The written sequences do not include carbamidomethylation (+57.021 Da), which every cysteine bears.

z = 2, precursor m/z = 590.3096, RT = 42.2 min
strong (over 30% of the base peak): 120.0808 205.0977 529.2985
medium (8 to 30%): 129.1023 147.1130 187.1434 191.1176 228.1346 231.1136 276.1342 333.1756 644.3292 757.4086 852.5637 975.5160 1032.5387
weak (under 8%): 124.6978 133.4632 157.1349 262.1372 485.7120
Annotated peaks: {"147.11": "y_1 +K", "262.14": "y_2 +D", "333.18": "y_3 +A", "529.30": "y_5 +PV", "644.33": "y_6 +D", "757.41": "y_7 +L", "975.52": "y_9 +AF", "1032.54": "y_10 +G", "205.10": "b_2 +FG", "276.13": "b_3 +A", "129.10": "y_1-H2O", "120.08": "imm F"}
Best hit: FGAFLDPVADK, probability 90%
Precursor mass error: +6.3 ppm; Matched intensity: 78%; Measured neutral mass: 1178.605 Da

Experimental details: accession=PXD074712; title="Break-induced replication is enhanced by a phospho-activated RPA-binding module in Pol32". Organisms in this study: Escherichia coli and Saccharomyces cerevisiae. Experimental condition: material: recombinant Trx-Pol32 RBM (aa 248-264) fusion protein expressed in E. coli; treatment: in vitro kinase reaction with TAP-tagged Cdc7. Protease: trypsin. The instrument in this experiment was Orbitrap Exploris 480; ions were fragmented by HCD.